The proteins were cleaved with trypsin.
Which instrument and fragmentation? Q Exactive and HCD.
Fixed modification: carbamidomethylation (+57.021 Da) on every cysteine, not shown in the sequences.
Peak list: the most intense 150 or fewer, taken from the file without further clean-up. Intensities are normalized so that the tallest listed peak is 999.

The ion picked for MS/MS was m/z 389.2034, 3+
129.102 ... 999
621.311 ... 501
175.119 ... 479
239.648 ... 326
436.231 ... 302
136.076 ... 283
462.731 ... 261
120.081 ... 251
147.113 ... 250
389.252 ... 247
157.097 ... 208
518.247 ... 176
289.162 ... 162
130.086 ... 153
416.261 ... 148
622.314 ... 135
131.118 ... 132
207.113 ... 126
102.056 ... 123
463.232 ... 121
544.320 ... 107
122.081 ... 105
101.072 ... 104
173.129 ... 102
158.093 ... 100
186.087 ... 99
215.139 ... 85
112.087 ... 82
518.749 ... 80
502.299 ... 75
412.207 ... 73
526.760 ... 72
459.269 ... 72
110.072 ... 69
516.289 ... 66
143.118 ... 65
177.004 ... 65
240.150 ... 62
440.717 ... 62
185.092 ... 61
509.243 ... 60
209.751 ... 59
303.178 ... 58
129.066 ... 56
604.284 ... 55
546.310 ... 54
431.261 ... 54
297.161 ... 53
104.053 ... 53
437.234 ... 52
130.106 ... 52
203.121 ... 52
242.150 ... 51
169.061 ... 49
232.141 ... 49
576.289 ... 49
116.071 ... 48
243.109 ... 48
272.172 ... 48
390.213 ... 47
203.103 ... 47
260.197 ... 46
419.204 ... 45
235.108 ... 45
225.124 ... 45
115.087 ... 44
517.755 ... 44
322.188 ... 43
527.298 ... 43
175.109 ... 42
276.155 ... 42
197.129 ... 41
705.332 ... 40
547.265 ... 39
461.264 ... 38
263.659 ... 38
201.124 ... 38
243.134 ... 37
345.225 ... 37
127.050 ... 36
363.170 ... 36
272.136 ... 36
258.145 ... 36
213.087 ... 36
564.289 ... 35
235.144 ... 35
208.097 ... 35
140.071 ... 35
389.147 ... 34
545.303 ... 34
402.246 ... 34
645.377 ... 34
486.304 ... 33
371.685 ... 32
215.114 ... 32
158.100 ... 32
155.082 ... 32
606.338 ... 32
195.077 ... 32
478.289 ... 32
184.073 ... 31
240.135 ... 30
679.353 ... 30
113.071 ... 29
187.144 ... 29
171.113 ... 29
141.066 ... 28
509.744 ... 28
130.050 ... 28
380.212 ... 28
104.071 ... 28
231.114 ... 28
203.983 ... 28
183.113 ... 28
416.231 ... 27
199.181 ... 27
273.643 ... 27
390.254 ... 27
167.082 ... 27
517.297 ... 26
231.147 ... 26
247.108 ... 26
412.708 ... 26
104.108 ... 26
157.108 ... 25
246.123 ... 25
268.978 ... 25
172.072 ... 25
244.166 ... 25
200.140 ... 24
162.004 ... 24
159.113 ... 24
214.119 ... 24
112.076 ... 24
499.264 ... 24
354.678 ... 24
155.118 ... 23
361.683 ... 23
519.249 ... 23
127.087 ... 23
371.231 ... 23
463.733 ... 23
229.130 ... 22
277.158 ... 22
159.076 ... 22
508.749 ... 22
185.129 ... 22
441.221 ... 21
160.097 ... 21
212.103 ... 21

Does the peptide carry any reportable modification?
No reportable modification.

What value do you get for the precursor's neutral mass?
Evaluating 3 × (m/z − 1.00728) gives 1164.588 Da.

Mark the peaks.
175.119 is y1 +R, 478.289 is y3 +FR, 239.648 is y3 2+, 297.161 is y4 2+ +D, 361.683 is y5 2+ +E, 412.207 is y6 2+ +T, 462.731 is y7 2+ +T, 526.760 is y8 2+ +Q, 242.150 is b2 +LQ, 157.108 is y1-H2O, 158.093 is y1-NH3, 461.264 is y3-NH3, 576.289 is y4-NH3, 705.332 is y5-NH3, 517.755 is y8-H2O 2+, 518.247 is y8-NH3 2+, 225.124 is b2-NH3, 419.204 is internal-DFR, 101.072 is Imm-Q, 102.056 is Imm-E, 112.087 is Imm-R-NH3, 120.081 is Imm-F, 240.150 is y3 2+ 13C, 412.708 is y6 2+ 13C, 463.232 is y7 2+ 13C, 463.733 is y7 2+ 13C2, 518.749 is y8-NH3 2+ 13C, 519.249 is y8-NH3 2+ 13C2

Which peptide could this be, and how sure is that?
LQTTEDFRR
Match probability: 99%
Could also be: none in contention

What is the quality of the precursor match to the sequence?
m/z (calc) = 389.2035; error = -0.3 ppm.

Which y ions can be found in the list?
y1, y3, y4, y5, y6, y7 and y8.